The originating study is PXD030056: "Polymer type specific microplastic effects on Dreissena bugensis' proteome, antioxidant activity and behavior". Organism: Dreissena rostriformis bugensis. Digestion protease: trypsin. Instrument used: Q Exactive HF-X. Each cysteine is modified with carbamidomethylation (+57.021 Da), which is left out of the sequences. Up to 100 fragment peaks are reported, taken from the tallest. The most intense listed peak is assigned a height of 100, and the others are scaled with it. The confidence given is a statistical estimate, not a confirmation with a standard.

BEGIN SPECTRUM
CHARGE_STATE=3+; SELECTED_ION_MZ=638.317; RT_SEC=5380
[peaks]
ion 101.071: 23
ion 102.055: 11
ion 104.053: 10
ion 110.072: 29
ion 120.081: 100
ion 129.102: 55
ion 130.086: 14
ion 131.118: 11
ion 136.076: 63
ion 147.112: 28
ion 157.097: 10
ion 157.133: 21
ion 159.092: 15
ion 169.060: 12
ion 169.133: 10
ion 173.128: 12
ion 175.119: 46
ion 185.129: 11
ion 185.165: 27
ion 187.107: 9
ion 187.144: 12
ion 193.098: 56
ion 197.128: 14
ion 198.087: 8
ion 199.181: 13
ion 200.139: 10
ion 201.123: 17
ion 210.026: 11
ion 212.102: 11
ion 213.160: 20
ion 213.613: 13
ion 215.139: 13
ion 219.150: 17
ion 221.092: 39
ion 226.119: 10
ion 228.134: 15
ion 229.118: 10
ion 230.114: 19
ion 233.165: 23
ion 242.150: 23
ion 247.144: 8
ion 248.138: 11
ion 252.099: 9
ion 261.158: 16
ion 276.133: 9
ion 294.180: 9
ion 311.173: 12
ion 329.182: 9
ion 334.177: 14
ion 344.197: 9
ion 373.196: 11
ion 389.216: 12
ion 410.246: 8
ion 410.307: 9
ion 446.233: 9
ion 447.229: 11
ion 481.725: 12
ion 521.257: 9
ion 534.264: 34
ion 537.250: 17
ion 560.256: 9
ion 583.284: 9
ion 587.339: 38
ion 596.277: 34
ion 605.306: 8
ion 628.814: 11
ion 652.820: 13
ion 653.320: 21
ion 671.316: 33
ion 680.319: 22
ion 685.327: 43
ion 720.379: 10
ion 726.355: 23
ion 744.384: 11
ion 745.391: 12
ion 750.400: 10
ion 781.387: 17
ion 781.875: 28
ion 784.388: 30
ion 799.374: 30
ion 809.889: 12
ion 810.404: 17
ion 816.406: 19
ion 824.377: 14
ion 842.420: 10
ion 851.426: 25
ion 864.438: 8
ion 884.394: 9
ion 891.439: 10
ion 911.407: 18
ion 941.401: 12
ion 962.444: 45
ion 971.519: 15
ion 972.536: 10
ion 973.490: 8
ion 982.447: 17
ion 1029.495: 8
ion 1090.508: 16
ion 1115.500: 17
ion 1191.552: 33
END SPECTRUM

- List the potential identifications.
  GYIQFITQYQHSSGQR
Certainty: secure, 99%

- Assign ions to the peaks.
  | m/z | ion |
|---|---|
| 101.071 | imm(Q) |
| 110.072 | imm(H) |
| 120.081 | imm(F) |
| 136.076 | imm(Y) |
| 175.119 | y1 |
| 193.098 | a2 |
| 221.092 | b2 |
| 334.177 | b3 |
| 389.216 | internal-IQF |
| 447.229 | y4 |
| 481.725 | y8²⁺ |
| 534.264 | y5 |
| 596.277 | y10²⁺ |
| 652.820 | y11²⁺ |
| 653.320 | y6-H2O |
| 671.316 | y6 |
| 726.355 | y12²⁺ |
| 781.387 | y13-H2O²⁺ |
| 781.875 | y13-NH3²⁺ |
| 799.374 | y7 |
| 962.444 | y8 |
| 1090.508 | y9 |
| 1191.552 | y10 |

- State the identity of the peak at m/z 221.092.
  The peak at m/z 221.092 is assigned to b2, which represents the first 2 residues (GY), charge 1+.

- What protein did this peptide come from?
  Protein transport protein SEC23 (DPMN_096295, A0A9D4L8G5, Dreissena polymorpha), residues 479 to 494.